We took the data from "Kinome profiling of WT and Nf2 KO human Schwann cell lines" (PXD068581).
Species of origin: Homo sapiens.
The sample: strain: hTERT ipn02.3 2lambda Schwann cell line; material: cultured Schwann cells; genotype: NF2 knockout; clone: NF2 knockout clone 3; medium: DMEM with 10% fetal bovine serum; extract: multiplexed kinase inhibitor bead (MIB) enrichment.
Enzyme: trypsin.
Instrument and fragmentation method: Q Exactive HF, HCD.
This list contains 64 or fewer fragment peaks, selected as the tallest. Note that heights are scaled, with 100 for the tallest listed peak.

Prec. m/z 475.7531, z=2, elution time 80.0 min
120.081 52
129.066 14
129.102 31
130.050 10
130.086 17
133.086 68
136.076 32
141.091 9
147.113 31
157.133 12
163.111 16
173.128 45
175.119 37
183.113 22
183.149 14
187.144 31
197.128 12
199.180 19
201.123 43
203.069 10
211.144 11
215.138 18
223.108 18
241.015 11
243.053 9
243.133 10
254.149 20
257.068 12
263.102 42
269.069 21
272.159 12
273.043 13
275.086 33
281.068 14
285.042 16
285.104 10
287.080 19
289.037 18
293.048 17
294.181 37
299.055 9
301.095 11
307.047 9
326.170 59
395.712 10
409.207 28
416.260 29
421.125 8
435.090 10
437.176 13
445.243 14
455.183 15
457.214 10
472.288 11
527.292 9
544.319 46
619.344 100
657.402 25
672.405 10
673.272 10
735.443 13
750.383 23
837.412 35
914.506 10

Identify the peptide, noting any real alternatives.
* ISMPLDFK (99%)

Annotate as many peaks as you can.
120.081 [F immonium], 129.102 [y1-H2O], 130.086 [y1-NH3], 147.113 [y1], 173.128 [a2], 183.113 [b2-H2O], 201.123 [b2], 294.181 [y2], 326.170 [internal PLD], 409.207 [y3], 457.214 [internal MPLD], 619.344 [y5], 750.383 [y6], 837.412 [y7]

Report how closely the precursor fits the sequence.
The m/z should be 475.7544 in theory, so the error is -2.8 ppm.

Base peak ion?
The peak at m/z 619.344 is y5: the last 5 residues (PLDFK), charge 1+.

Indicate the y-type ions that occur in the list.
y1, y2, y3, y5, y6 and y7.